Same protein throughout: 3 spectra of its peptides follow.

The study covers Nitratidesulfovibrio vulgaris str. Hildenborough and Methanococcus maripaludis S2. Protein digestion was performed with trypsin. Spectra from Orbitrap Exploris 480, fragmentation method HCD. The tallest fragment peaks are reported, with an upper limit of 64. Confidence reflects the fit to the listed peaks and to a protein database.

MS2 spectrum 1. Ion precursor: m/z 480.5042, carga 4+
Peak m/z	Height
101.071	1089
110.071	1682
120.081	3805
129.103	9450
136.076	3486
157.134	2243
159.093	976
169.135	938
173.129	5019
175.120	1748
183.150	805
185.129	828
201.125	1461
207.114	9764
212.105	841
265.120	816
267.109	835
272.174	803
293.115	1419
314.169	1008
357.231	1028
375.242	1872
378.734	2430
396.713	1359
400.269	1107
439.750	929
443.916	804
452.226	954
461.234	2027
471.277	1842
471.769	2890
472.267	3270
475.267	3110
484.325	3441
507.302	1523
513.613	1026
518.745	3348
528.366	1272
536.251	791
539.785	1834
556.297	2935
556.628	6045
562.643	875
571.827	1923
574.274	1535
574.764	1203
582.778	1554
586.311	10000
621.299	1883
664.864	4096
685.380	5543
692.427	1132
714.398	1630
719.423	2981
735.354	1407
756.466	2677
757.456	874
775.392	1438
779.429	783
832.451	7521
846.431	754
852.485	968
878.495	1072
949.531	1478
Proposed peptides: {"SFQEVWEKEPMKKPR": "99%"}
Peaks accounted for:
| m/z | ion |
|---|---|
| 175.12 | y1 |
| 272.17 | y2 |
| 400.27 | y3 |
| 528.37 | y4 |
| 756.47 | y6 |
| 378.73 | y6^2 |
| 507.30 | y8^2 |
| 571.83 | y9^2 |
| 664.86 | y10^2 |
| 714.40 | y11^2 |
| 207.11 | a2 |
| 101.07 | imm. Q |
| 120.08 | imm. F |
| 159.09 | imm. W |
Probably co-isolated: SLYEADAAHPIVR/3 at m/z 481.25, with b2 201.13, y4 484.33, y6 692.43, y8 878.50, y9 949.53

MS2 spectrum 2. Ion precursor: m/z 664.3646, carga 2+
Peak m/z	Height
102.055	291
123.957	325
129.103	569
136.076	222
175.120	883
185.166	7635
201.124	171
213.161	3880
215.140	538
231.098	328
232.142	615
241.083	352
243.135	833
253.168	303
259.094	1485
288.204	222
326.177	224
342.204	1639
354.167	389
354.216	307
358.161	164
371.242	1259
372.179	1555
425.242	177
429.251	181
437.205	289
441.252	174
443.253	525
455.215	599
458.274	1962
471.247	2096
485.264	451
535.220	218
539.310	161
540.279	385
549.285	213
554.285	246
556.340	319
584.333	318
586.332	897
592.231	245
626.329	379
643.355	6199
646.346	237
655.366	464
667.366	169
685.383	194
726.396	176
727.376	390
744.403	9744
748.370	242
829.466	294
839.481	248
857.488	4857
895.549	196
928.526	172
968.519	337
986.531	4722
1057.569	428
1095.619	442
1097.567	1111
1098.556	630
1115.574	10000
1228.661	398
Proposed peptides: {"VIEELTGQSPVR": "90%"}
Peaks accounted for:
| m/z | ion |
|---|---|
| 175.12 | y1 |
| 371.24 | y3 |
| 458.27 | y4 |
| 586.33 | y5 |
| 643.36 | y6 |
| 744.40 | y7 |
| 857.49 | y8 |
| 429.25 | y8^2 |
| 986.53 | y9 |
| 1115.57 | y10 |
| 1228.66 | y11 |
| 213.16 | b2 |
| 342.20 | b3 |
| 471.25 | b4 |
| 584.33 | b5 |
| 685.38 | b6 |
| 354.22 | y3-NH3 |
| 441.25 | y4-NH3 |
| 626.33 | y6-NH3 |
| 726.40 | y7-H2O |
| 727.38 | y7-NH3 |
| 839.48 | y8-H2O |
| 968.52 | y9-H2O |
| 1097.57 | y10-H2O |
| 1098.56 | y10-NH3 |
| 549.29 | y10-H2O^2 |
| 667.37 | b6-H2O |
| 185.17 | a2 |
| 443.25 | a4 |
| 556.34 | a5 |
| 655.37 | prec-H2O^2 |
| 215.14 | internal-LT |
| 231.10 | internal-EE-CO |
| 241.08 | internal-EE-H2O |
| 243.14 | internal-IE |
| 259.09 | internal-EE |
| 354.17 | internal-IEE-H2O |
| 372.18 | internal-IEE |
| 485.26 | internal-IEEL |
| 102.06 | imm. E |

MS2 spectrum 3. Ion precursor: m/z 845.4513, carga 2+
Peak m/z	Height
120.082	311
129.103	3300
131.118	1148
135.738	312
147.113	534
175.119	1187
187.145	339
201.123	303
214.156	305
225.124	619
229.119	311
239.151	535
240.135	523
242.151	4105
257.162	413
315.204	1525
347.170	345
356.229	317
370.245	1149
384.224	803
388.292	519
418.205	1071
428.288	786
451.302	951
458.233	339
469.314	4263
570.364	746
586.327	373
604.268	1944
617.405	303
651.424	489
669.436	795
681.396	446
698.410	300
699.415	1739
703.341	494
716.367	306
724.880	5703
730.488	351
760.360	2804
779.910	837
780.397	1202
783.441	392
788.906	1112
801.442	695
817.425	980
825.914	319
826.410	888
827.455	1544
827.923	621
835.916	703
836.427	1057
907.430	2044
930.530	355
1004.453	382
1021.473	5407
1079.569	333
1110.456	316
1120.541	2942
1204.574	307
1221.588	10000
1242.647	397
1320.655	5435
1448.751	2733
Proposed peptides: {"IQKVTVNFGVGEAGDR": "99%"}
Peaks accounted for:
| m/z | ion |
|---|---|
| 175.12 | y1 |
| 347.17 | y3 |
| 418.21 | y4 |
| 604.27 | y6 |
| 703.34 | y7 |
| 760.36 | y8 |
| 907.43 | y9 |
| 1021.47 | y10 |
| 1120.54 | y11 |
| 1221.59 | y12 |
| 1320.66 | y13 |
| 1448.75 | y14 |
| 724.88 | y14^2 |
| 788.91 | y15^2 |
| 242.15 | b2 |
| 370.25 | b3 |
| 469.31 | b4 |
| 570.36 | b5 |
| 669.44 | b6 |
| 1004.45 | y10-NH3 |
| 716.37 | y14-NH3^2 |
| 779.91 | y15-H2O^2 |
| 780.40 | y15-NH3^2 |
| 225.12 | b2-NH3 |
| 451.30 | b4-H2O |
| 651.42 | b6-H2O |
| 214.16 | a2 |
| 201.12 | internal-VT |
| 257.16 | internal-QK |
| 356.23 | internal-QKV |
| 428.29 | internal-KVTV |
| 120.08 | imm. F |

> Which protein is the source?
Large ribosomal subunit protein uL5 (rpl5, Q6LXE0, Methanococcus maripaludis).

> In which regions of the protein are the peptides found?
SFQEVWEKEPMKKPR (2-16), IQKVTVNFGVGEAGDR (17-32), VIEELTGQSPVR (39-50).

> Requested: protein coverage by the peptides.
24%, that is 43 of 181 residues.